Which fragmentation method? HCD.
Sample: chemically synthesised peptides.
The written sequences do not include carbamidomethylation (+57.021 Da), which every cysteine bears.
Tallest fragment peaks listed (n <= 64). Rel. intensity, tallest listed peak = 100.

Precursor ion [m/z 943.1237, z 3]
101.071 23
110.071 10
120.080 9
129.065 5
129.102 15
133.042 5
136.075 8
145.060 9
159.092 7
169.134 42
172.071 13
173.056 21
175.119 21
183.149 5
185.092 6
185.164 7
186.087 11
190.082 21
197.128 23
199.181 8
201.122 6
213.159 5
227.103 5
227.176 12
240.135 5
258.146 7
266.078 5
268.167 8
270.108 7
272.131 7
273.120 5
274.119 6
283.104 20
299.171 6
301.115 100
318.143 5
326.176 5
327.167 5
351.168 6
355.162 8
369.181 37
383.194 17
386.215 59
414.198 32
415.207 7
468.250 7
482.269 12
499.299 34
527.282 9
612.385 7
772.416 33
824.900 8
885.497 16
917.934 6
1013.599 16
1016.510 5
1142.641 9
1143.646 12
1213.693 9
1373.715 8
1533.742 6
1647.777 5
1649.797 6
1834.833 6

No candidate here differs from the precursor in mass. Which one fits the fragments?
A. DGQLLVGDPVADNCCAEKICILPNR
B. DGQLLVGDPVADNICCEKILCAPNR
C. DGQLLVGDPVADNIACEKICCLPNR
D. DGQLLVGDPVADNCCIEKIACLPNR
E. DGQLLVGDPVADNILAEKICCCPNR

A. Ion types: b and y; matched: 16 for A, 8 for B, 9 for C, 11 for D and 8 for E.

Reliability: 0.99
Fragment assignments: y1 175.119 | y3 386.215 | y4 499.299 | y5 612.385 | y6 772.416 | y7 885.497 | y8 1013.599 | y9 1142.641 | y10 1213.693 | y11 1373.715 | y12 1533.742 | y13 1647.777 | b2 173.056 | b3 301.115 | b4 414.198 | b5 527.282 | y2-NH3 272.131 | y4-NH3 482.269 | b3-H2O 283.104 | a2 145.060 | a3 273.120 | internal PV-CO 169.134 | internal LV-CO 185.164 | internal GQ 186.087 | internal PV 197.128 | internal LL-CO 199.181 | internal LV 213.159 | internal LL 227.176 | internal EK-H2O 240.135 | internal EK 258.146 | internal PVA 268.167 | internal GDP 270.108 | internal GQL 299.171 | internal VGDP 369.181 | internal DPVA 383.194 | imm(Q) 101.071 | imm(C(cam)) 133.042 | y9 M+1 1143.646